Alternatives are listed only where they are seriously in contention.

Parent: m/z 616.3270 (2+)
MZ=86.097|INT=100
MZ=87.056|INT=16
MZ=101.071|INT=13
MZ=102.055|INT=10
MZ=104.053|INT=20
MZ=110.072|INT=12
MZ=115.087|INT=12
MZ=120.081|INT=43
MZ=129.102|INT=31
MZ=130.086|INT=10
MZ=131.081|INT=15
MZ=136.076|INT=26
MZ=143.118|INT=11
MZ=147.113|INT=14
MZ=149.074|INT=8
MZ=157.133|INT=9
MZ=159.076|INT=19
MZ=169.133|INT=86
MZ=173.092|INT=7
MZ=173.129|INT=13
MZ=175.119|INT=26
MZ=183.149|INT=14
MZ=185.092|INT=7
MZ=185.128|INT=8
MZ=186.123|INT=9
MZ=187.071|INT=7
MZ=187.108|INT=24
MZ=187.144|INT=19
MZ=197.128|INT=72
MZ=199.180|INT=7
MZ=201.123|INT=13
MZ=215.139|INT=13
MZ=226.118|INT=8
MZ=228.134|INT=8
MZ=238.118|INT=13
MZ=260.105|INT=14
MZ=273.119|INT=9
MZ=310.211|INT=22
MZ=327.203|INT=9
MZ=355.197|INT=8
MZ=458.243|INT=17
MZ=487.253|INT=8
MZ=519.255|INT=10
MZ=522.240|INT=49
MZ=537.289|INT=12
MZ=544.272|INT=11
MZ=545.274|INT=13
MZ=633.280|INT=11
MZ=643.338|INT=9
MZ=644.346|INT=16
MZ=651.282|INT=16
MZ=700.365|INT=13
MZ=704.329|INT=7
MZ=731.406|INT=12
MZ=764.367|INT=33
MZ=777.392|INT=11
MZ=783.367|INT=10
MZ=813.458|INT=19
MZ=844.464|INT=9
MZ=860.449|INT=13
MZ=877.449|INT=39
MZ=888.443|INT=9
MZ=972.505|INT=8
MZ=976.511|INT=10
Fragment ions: 147.113 y_1, 522.240 y_4, 651.282 y_5, 764.367 y_6, 877.449 y_7, 976.511 y_8, 537.289 y_9^2, 159.076 b_2, 355.197 b_4, 129.102 y_1-H2O, 130.086 y_1-NH3, 458.243 y_4-CH4SO, 700.365 y_6-CH4SO, 238.118 b_3-H2O, 131.081 a_2, 228.134 a_3, 327.203 a_4, 310.211 internal-PVL, 86.097 Imm-L/I, 102.055 Imm-E, 104.053 Imm-M
Proposed peptide: ASPVLLEPMM[Oxidation]K, probability 50%; ASPVLLEPM[Oxidation]MK, probability 50%
Positional isomers that this scan does not fully resolve.

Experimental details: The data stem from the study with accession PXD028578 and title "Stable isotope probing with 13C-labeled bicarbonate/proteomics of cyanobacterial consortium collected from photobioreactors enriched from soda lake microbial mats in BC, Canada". Recorded for this sample: organism: cyanobacterial consortium (Candidatus Phormidium alkaliphilum with heterotrophic bacteria); material: cell pellet; treatment: 13C-bicarbonate (2% 13C); setting: stirred photobioreactor, 16:8 h light:dark. Protein cleavage by trypsin. MS instrument: Q Exactive | fragmentation: HCD.